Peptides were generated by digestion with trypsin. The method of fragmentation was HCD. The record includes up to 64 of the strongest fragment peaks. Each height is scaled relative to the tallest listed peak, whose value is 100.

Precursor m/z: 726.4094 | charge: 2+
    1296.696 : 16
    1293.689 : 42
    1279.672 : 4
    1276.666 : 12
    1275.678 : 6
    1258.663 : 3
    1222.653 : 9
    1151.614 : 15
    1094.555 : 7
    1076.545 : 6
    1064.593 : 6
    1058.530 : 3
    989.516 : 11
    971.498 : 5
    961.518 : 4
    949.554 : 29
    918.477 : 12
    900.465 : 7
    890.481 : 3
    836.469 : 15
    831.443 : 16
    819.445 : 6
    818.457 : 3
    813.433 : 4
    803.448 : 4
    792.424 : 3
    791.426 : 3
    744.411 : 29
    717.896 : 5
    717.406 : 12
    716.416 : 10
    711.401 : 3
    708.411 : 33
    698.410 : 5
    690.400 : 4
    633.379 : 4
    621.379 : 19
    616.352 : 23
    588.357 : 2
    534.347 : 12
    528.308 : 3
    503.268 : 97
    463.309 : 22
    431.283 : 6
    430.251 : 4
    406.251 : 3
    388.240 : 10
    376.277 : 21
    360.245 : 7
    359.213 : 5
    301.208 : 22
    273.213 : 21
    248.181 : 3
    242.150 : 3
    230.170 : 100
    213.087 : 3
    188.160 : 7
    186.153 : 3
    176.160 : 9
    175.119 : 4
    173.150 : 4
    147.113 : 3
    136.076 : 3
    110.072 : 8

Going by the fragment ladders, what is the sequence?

For precursor m/z 726.4094 and charge 2+: neutral mass 1450.804 Da.

y fragments, read from the C-terminus, starting with one water and one proton (19.018):
y1 376.277: +357.259 = K(+229.16)
y2 463.309: +87.032 = S
y3 534.347: +71.038 = A
y4 621.379: +87.032 = S
y5 708.411: +87.032 = S
y6 836.469: +128.058 = Q
y7 949.554: +113.085 = L/I
y9 1151.614: +202.060 = perhaps A + M, or D + S (order unknown)
Step from the final y ion to the whole peptide (MH+): 300.20 = A with the terminal +229.16

b ladder (N-terminus first), start = proton (1.007):
b1 301.208: +300.201 = A with the terminal +229.16
b2 388.240: +87.032 = S
b3 503.268: +115.028 = D
b4 616.352: +113.084 = L/I
b5 744.411: +128.059 = Q
b6 831.443: +87.032 = S
b7 918.477: +87.034 = S
b8 989.516: +71.039 = A
b9 1076.545: +87.029 = S
Last b ion to MH+ minus water: 357.26 = K(+229.16)

The peptide in the match is (+229.16)-ASDLQSSASK(+229.16), at 1450.803 Da by calculation. The masses do not tell L from I, so that choice is not read from the ladders.

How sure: 99%
Fragment matches: y1 = 376.277, y2 = 463.309, y3 = 534.347, y4 = 621.379, y5 = 708.411, y6 = 836.469, y7 = 949.554, y9 = 1151.614, b1 = 301.208, b2 = 388.240, b3 = 503.268, b4 = 616.352, b5 = 744.411, b6 = 831.443, b7 = 918.477, b8 = 989.516, b9 = 1076.545, y5-H2O = 690.400, y6-H2O = 818.457, y6-NH3 = 819.445, b6-H2O = 813.433, b7-H2O = 900.465, b8-H2O = 971.498, b9-H2O = 1058.530, a1 = 273.213, a2 = 360.245, a4 = 588.357, a5 = 716.416, a6 = 803.448, a7 = 890.481, a8 = 961.518, prec-H2O²⁺ = 717.406, prec-NH3²⁺ = 717.896, int LQ = 242.150, intact tag = 230.170